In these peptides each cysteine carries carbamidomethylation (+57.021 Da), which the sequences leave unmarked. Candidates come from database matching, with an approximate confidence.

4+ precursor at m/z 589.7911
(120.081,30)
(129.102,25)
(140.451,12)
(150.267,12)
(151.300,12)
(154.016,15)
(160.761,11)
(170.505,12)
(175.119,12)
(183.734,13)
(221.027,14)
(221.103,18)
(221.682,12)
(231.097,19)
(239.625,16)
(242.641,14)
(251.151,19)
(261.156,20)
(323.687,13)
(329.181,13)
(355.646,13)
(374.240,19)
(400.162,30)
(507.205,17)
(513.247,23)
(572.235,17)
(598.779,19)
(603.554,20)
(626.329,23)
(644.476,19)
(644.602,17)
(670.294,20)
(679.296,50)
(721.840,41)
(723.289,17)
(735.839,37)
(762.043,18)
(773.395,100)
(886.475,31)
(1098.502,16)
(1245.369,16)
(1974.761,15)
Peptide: M(+15.99)HEHATKFETEIIFDHINK
Probability: 0.90
PTMs: oxidation on M1; Elemental formula: C105H158N28O32S; Calculated monoisotopic mass: 2355.1318 Da; Mass error: +1.5 ppm; Matched intensity: 52%; Backbone bonds with an ion: 7 of 18; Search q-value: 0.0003; Protein match: Thioredoxin reductase (trxB, P0A9P5); Residues: 69-87; Stretches of unproven order: M1-T6, K7-E11, D15-H16, N18-K19
Assignments: [(773.40, "y6"), (679.30, "b11²⁺"), (735.84, "b12²⁺"), (886.48, "y7"), (400.16, "FDH internal"), (120.08, "Imm-F"), (129.10, "y1-H2O"), (626.33, "y5"), (513.25, "IFDH internal"), (670.29, "b11-H2O²⁺"), (261.16, "y2"), (374.24, "y3"), (221.10, "b2-CH4SO"), (723.29, "b6"), (507.21, "FETE internal")]

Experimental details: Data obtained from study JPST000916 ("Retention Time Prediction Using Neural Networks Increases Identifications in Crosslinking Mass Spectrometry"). The sample was sourced from Escherichia coli. E. coli K-12 lysate SEC-fractionated, crosslinked with DSS, pooled, reduced/alkylated, LysC/trypsin digested, SCX and hSAX fractionated; nano-RP C18 50 cm LC, Q Exactive HF (or Fusion Lumos), top10 stepped-HCD, precursors z=3-6. Sample details: material: Fanconi anaemia monoubiquitin ligase complex; extract: SCX fractionation; fraction: SCX 25 to 28. Proteolysis: trypsin.